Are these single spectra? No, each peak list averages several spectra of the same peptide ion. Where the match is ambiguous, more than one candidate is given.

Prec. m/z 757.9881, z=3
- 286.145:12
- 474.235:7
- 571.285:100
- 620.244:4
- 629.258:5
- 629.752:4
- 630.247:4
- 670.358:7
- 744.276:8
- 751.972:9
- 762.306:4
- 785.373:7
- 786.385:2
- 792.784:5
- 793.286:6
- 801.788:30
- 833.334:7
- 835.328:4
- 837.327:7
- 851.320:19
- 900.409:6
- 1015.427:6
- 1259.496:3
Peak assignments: 474.235 [y(5)], 571.285 [y(6) +P], 286.145 [y(6)^2+], 670.358 [y(7) +V], 785.373 [y(8) +D], 900.409 [y(9) +D], 1015.427 [y(10) +D], 1259.496 [y(12) +DE], 630.247 [y(12)^2+], 629.258 [b(10)^2+], 744.276 [b(12)^2+ +DD], 801.788 [b(13)^2+ +D], 851.320 [b(14)^2+ +V], 762.306 [b(6)-NH3], 833.334 [b(7)-NH3], 620.244 [b(10)-H2O^2+], 792.784 [b(13)-H2O^2+], 793.286 [b(13)-NH3^2+], 751.972 [p-H2O^3+], 629.752 [b(10)^2+ iso1], 786.385 [y(8) iso1]
Assignment: QQQHQEAYDEDDDVPGGGQR
Certainty: 0.90
Modified residues: none | Molecular formula: C91H134N30O39 | Calculated mass: 2270.9424 Da | Order not fixed by the main ion series: Q1-Y8, D9-E10, G16-R20

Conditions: The analysed material came from Zea mays. Fragmentation technique: CID.